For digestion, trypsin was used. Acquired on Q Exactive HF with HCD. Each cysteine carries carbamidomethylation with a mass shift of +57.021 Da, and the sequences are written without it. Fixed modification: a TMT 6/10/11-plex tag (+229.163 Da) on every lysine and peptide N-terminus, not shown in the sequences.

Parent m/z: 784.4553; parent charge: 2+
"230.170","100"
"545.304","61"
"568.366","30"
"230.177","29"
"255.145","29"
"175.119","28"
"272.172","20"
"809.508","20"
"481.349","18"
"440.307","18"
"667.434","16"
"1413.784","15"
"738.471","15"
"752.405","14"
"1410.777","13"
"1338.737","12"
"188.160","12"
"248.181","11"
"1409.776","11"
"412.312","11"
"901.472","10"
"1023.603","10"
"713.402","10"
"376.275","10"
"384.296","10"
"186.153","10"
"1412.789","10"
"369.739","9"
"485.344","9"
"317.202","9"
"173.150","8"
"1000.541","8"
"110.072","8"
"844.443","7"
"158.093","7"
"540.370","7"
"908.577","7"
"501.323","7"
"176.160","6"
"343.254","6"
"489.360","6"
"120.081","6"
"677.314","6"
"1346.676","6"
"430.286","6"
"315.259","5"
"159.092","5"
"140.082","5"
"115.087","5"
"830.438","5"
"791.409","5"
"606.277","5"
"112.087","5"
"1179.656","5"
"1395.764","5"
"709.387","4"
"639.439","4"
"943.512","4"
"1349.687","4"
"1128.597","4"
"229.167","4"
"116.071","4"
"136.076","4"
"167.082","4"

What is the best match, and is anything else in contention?
#1 PLQVAAVDSSVPR [0.99]

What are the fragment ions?
112.087: immonium R-NH3
158.093: y1-NH3+
175.119: y1+
230.170: cleaved tag
255.145: y2-NH3+
272.172: y2+
412.312: a2+
440.307: b2+
540.370: a3+
545.304: y5+
568.366: b3+
639.439: a4+
667.434: b4+
738.471: b5+
809.508: b6+
830.438: y8+
901.472: y9+
908.577: b7+
1000.541: y10+
1023.603: b8+
1128.597: y11+
1179.656: b10-H2O+

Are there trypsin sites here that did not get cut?
No, none.

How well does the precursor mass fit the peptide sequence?
The calculated m/z comes out at 784.4539, for an error of +1.8 ppm.

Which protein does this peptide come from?
Myeloid differentiation primary response protein MyD88 (MYD88, Q99836), residues 128 to 140.